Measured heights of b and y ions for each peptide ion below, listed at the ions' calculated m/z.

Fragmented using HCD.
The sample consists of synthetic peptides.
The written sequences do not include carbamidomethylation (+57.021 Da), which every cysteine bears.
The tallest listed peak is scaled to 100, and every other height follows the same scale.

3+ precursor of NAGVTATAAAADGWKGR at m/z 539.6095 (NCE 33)
175.119 | 7 (y1)
186.087 | 100 (b2)
232.140 | 15 (y2)
243.109 | 52 (b3)
302.172 | 6 (y5 2+)
342.177 | 7 (b4)
359.685 | 3 (y6 2+)
360.235 | 12 (y3)
395.204 | 7 (y7 2+)
430.722 | 15 (y8 2+)
443.225 | 2 (b5)
466.241 | 24 (y9 2+)
501.759 | 19 (y10 2+)
514.262 | 1 (b6)
546.315 | 5 (y4)
552.283 | 33 (y11 2+)
587.802 | 21 (y12 2+)
603.336 | 63 (y5)
638.326 | 32 (y13 2+)
687.860 | 3 (y14 2+)
716.371 | 11 (y15 2+)
718.363 | 34 (y6)
751.889 | 1 (y16 2+)
757.384 | 6 (b9)
789.400 | 56 (y7)
860.437 | 70 (y8)
931.474 | 66 (y9)
1002.512 | 42 (y10)
1103.559 | 31 (y11)
1174.596 | 9 (y12)
1275.644 | 3 (y13)

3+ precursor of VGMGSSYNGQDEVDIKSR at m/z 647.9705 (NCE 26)
157.097 | 9 (b2)
175.119 | 1 (y1)
252.169 | 3 (y4 2+)
262.151 | 4 (y2)
288.138 | 4 (b3)
309.682 | 2 (y5 2+)
345.159 | 3 (b4)
359.216 | 4 (y6 2+)
390.246 | 6 (y3)
423.738 | 2 (y7 2+)
432.191 | 2 (b5)
481.251 | 3 (y8 2+)
503.330 | 7 (y4)
545.280 | 1 (y9 2+)
573.791 | 12 (y10 2+)
618.357 | 9 (y5)
630.813 | 19 (y11 2+)
712.344 | 20 (y12 2+)
717.425 | 5 (y6)
755.860 | 36 (y13 2+)
799.376 | 27 (y14 2+)
827.887 | 100 (y15 2+)
846.468 | 5 (y7)
884.396 | 2 (b17 2+)
893.407 | 24 (y16 2+)
921.918 | 62 (y17 2+)
961.495 | 7 (y8)
1089.553 | 1 (y9)
1096.436 | 1 (b11)
1146.575 | 3 (y10)
1225.479 | 1 (b12)
1260.618 | 2 (y11)
1439.574 | 1 (b14)

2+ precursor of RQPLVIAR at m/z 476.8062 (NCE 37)
175.119 | 96 (y1)
246.156 | 8 (y2)
248.156 | 4 (b4 2+)
285.167 | 25 (b2)
359.240 | 11 (y3)
389.750 | 9 (b7 2+)
458.309 | 10 (y4)
495.304 | 23 (b4)
571.393 | 9 (y5)
594.372 | 73 (b5)
668.445 | 100 (y6)
707.456 | 34 (b6)
778.493 | 27 (b7)
796.504 | 48 (y7)

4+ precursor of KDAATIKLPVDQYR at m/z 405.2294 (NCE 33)
169.595 | 1 (y2 2+)
175.119 | 94 (y1)
244.129 | 12 (b2)
291.138 | 2 (y4 2+)
315.166 | 16 (b3)
338.182 | 60 (y2)
364.719 | 3 (b7 2+)
386.203 | 14 (b4)
389.198 | 3 (y6 2+)
421.261 | 100 (b8 2+)
445.740 | 2 (y7 2+)
466.241 | 58 (y3)
469.787 | 28 (b9 2+)
519.321 | 13 (b10 2+)
576.835 | 3 (b11 2+)
581.268 | 73 (y4)
600.335 | 19 (b6)
680.336 | 3 (y5)
728.430 | 14 (b7)
777.389 | 7 (y6)
841.514 | 3 (b8)

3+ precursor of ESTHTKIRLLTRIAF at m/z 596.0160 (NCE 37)
166.086 | 42 (y1)
217.082 | 3 (b2)
237.123 | 9 (y2)
495.316 | 6 (y8 2+)
551.858 | 11 (y9 2+)
590.346 | 49 (b10 2+)
607.356 | 8 (y5)
615.906 | 24 (y10 2+)
666.430 | 100 (y11 2+)
720.440 | 7 (y6)
734.959 | 46 (y12 2+)
785.483 | 23 (y13 2+)
828.999 | 15 (y14 2+)
833.524 | 10 (y7)

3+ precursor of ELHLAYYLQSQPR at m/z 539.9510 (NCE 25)
175.119 | 41 (y1)
272.172 | 28 (y2)
308.164 | 11 (y5 2+)
364.706 | 6 (y6 2+)
400.230 | 9 (y3)
445.724 | 16 (b7 2+)
487.262 | 92 (y4)
493.277 | 8 (b4)
502.266 | 16 (b8 2+)
564.314 | 12 (b5)
615.321 | 100 (y5)
727.377 | 35 (b6)
728.405 | 24 (y6)
890.441 | 59 (b7)
1003.525 | 13 (b8)

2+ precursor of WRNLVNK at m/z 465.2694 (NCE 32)
147.113 | 58 (y1)
261.156 | 54 (y2)
285.661 | 6 (b4 2+)
343.188 | 8 (b2)
360.224 | 5 (y3)
473.308 | 2 (y4)
570.315 | 60 (b4)
587.351 | 4 (y5)
669.383 | 100 (b5)
743.452 | 2 (y6)
783.426 | 56 (b6)